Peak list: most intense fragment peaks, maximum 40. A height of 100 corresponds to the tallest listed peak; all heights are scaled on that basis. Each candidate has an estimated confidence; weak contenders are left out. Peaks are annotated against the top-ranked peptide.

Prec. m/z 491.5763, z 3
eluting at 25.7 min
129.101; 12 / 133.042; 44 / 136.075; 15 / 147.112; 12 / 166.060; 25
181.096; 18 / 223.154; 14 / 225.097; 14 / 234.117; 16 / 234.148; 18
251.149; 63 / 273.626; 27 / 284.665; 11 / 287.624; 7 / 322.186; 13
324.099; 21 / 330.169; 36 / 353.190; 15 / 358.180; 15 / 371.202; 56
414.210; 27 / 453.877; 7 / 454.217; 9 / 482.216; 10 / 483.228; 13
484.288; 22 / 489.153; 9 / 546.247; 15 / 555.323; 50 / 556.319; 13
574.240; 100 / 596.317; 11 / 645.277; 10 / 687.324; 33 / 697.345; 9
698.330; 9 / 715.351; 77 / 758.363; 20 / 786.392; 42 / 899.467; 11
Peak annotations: [(147.11, "y1"), (234.15, "y2"), (371.20, "y3"), (484.29, "y4"), (555.32, "y5"), (715.35, "y6"), (358.18, "y6^2+"), (786.39, "y7"), (899.47, "y8"), (453.88, "y11^3+"), (251.15, "b2"), (414.21, "b3"), (574.24, "b4"), (287.62, "b4^2+"), (687.32, "b5"), (758.36, "b6"), (129.10, "y1-H2O"), (353.19, "y3-H2O"), (697.35, "y6-H2O"), (698.33, "y6-NH3"), (223.15, "a2"), (546.25, "a4"), (225.10, "int HS"), (322.19, "int AIH"), (324.10, "int YC(cam)"), (482.22, "int C(cam)AIH"), (133.04, "Imm-C(cam)"), (136.08, "Imm-Y")]
Best candidate: LHYC(cam)IAC(cam)AIHSK
Estimated confidence: 99%
Lower-ranked matches: none
Mods: carbamidomethylation on C4 and carbamidomethylation on C7 | Formula: C64H101N19O17S2 | Calculated monoisotopic mass: 1471.7064 Da | Mass error: +0.4 ppm | Intensity explained: 79% | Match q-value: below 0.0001 | Protein match: Small ribosomal subunit protein eS26 (rps-26, O45499) | Species: Caenorhabditis elegans

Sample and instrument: Sample organism: Caenorhabditis elegans. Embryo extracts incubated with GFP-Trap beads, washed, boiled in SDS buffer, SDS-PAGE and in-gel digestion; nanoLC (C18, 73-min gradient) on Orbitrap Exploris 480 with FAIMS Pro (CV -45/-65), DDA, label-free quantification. The sample: material: embryos; treatment: heat stress (26 °C); extract: GFP-Trap immunoprecipitation. Digestion protease: trypsin. Fragmentation was carried out by HCD, with Orbitrap Exploris 480 as the instrument.